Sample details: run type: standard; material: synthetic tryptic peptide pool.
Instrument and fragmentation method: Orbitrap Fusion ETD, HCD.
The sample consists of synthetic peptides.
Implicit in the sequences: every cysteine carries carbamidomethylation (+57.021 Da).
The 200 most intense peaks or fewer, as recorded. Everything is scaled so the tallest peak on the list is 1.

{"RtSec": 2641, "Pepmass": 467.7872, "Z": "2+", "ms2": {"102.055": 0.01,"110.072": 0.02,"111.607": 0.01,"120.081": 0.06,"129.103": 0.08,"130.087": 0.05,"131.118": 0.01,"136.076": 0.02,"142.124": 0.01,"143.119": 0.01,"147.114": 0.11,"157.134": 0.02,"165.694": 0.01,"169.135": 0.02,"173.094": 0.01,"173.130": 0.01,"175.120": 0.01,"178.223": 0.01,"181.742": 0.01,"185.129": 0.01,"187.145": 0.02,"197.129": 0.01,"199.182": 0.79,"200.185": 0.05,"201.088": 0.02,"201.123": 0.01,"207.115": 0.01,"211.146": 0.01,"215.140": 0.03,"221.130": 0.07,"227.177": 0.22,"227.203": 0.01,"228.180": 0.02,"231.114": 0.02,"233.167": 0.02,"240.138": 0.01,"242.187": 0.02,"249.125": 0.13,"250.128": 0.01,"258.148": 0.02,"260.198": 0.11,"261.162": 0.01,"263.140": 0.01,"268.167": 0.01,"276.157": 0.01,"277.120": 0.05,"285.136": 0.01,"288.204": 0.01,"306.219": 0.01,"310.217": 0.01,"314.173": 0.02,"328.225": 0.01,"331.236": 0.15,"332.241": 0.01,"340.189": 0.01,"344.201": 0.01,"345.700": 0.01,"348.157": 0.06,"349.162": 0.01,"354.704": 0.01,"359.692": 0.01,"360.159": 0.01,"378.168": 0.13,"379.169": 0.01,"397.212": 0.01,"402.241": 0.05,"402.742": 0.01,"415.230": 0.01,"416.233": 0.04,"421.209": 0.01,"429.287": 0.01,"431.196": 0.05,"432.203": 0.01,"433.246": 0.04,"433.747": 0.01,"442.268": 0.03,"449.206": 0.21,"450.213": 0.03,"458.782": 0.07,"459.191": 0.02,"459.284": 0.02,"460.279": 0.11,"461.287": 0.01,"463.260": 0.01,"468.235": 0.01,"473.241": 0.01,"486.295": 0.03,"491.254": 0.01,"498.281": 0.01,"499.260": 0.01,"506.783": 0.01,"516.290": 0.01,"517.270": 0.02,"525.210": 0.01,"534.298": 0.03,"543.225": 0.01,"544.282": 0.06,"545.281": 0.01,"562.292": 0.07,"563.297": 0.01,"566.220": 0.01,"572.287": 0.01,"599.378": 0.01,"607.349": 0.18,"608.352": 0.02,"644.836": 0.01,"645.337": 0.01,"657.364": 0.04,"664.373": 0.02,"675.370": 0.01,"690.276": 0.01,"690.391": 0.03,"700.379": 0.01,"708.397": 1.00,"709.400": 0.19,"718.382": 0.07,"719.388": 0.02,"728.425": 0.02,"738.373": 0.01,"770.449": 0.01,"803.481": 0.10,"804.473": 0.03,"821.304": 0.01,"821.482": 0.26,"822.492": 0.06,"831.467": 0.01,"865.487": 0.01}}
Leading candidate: LLTFEALK (prob. 0.99)
PTMs: none
Share of listed intensity explained: 81%
Bonds covered: 7 of 7
Cleavage: one end was not made by the enzyme
Stretches of unproven order: none
Peak assignments: 708.397 y6, 199.182 a2, 821.482 y7, 227.177 b2, 449.206 TFEA internal, 709.400 y6 isotope, 607.349 y5, 331.236 y3, 249.125 TF internal, 378.168 TFE internal, 147.114 y1, 260.198 y2, 460.279 y4, 129.103 y1-H2O, 458.782 p-H2O++, 221.130 TF-CO internal, 348.157 FEA internal, 822.492 y7 isotope, 120.081 imm F, 200.185 a2 isotope, 277.120 FE internal, 130.087 y1-NH3, 402.241 y7-H2O++, 657.364 b6-H2O, 215.140 LT internal, 450.213 TFEA internal isotope, 690.391 y6-H2O, 442.268 y4-H2O, 608.352 y5 isotope, 201.088 EA internal, 314.173 EAL internal, 459.284 p-H2O++ isotope, 242.187 y2-H2O, 228.180 b2 isotope, 187.145 LT-CO internal, 157.134 AL-CO internal, 231.114 TF-H2O internal, 328.225 b3, 402.742 y7-H2O++ isotope, 345.700 y6-H2O++, 185.129 AL internal, 354.704 y6++, 102.055 imm E, 360.159 TFE-H2O internal, 491.254 LTFE internal, 770.449 b7-H2O, 197.129 LT-H2O internal, 332.241 y3 isotope, 379.169 TFE internal isotope, 461.287 y4 isotope, 675.370 b6, 250.128 TF internal isotope, 310.217 b3-H2O, 349.162 FEA internal isotope, 173.094 EA-CO internal